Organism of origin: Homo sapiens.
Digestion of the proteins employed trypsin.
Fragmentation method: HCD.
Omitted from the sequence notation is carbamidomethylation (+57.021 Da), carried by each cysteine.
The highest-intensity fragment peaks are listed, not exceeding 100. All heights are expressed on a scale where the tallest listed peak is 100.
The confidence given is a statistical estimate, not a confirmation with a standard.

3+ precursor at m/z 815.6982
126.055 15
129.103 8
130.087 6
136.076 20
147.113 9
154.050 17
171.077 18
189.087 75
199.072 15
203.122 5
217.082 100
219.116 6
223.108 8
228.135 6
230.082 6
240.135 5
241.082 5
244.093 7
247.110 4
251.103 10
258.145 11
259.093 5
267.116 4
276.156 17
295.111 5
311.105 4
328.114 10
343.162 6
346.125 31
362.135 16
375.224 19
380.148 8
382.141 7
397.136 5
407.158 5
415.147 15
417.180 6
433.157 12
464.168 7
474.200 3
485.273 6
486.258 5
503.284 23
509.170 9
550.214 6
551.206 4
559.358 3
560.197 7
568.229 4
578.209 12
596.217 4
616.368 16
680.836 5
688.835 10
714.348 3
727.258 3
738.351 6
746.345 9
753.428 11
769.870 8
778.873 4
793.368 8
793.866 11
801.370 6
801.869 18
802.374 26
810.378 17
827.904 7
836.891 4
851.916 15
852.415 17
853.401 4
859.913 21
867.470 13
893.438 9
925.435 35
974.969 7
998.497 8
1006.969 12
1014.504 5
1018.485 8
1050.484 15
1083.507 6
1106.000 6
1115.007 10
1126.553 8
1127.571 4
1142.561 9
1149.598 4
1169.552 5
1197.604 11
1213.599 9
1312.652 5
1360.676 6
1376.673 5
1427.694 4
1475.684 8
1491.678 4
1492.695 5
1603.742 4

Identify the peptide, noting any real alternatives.
1. SEESYMVQDYAQM(+15.99)NHIQVEK | very high

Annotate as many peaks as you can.
129.10: y1-H2O
130.09: y1-NH3
136.08: Y immonium
147.11: y1
189.09: a2
199.07: b2-H2O
217.08: b2
223.11: int(SY-CO)
228.14: int(VQ)
241.08: int(EE-H2O)
244.09: int(QD)
251.10: int(SY)
258.15: y2-H2O
259.09: int(EE)
267.12: int(YM-CO)
276.16: y2
295.11: int(YM)
328.11: b3-H2O
343.16: int(VQD)
346.13: b3
362.14: int(ESY-H2O)
375.22: y3
380.15: int(ESY)
382.14: int(SYM)
407.16: int(QDY)
415.15: b4-H2O
433.16: b4
474.20: int(MVQD)
485.27: y4-H2O
486.26: y4-NH3
503.28: y4
568.23: a5
578.21: b5-H2O
596.22: b5
616.37: y5
688.84: y11++
714.35: y12-CH4SO++
727.26: b6
746.35: y12++
753.43: y6
801.37: y13-H2O++
801.87: y13-NH3++
802.37: y13-NH3++ M+1
810.38: y13++
859.91: y14++
867.47: y7
893.44: y15-CH4SO++
925.44: y15++
974.97: y16-CH4SO++
1006.97: y16++
1014.50: y8
1018.49: y17-CH4SO++
1050.48: y17++
1106.00: y18-H2O++
1115.01: y18++
1142.56: y9
1149.60: y10-CH4SO
1213.60: y10
1376.67: y11
1427.69: y12-CH4SO
1491.68: y12

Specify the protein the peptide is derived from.
Rho guanine nucleotide exchange factor 16 (ARHGEF16, Q5VV41), residues 542 to 561.

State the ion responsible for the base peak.
What appears at m/z 217.082 is b2, namely the first 2 residues (SE), charge 1+.

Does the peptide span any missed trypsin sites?
Zero.

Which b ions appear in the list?
b2, b3, b4, b5 and b6.